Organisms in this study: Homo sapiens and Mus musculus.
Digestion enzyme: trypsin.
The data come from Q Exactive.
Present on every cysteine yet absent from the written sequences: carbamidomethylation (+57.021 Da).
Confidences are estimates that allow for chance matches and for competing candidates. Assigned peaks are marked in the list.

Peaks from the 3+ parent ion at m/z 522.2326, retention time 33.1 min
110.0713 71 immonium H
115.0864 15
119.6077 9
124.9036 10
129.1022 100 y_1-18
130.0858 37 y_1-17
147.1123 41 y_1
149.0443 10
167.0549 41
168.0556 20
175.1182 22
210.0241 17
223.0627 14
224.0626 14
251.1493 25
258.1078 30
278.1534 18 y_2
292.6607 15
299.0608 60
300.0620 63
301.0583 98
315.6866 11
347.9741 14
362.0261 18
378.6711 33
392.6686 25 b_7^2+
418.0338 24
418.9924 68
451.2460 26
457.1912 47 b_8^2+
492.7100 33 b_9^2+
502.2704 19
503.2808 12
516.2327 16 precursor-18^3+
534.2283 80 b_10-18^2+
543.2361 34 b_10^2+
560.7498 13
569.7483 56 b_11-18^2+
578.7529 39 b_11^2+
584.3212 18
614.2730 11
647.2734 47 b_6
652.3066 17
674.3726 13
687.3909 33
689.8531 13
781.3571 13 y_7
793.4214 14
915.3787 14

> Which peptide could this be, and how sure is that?
1. NRSSSDHEATAMMK - very high

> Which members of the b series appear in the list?
b6, b7, b8, b9, b10 and b11.